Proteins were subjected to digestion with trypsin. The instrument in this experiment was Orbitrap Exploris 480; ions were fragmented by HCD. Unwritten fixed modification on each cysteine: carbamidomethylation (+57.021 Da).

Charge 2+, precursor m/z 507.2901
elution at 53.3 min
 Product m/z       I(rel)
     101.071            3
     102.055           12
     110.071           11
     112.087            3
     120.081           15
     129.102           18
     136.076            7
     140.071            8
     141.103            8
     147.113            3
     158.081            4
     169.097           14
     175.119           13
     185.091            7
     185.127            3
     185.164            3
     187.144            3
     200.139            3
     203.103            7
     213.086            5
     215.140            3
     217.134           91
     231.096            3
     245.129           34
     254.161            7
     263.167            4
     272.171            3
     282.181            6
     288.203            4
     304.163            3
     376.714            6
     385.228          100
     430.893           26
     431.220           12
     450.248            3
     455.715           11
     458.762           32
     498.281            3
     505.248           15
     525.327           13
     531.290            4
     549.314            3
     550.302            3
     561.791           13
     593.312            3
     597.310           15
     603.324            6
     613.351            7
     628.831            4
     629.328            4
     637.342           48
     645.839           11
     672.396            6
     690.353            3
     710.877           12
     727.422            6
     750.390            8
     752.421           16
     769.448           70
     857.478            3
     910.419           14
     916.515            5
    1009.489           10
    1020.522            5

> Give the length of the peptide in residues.
A total of 8 residues.

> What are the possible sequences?
PFPFPRPR (firm, 99%)

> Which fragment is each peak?
m/z 112.087: imm(R-NH3)
m/z 120.081: imm(F)
m/z 175.119: y1
m/z 217.134: a2
m/z 245.129: b2
m/z 254.161: y2-H2O
m/z 263.167: y4^2+
m/z 272.171: y2
m/z 376.714: y6-NH3^2+
m/z 385.228: y6^2+
m/z 450.248: y7-NH3^2+
m/z 458.762: y7^2+
m/z 498.281: prec-H2O^2+
m/z 525.327: y4
m/z 672.396: y5
m/z 752.421: y6-NH3
m/z 769.448: y6
m/z 916.515: y7

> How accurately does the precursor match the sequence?
By calculation the m/z is 507.2876, which means an error of +4.9 ppm.

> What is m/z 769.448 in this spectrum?
m/z 769.448: y6, the last 6 residues (PFPRPR), charge 1+.

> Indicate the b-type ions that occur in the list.
b2.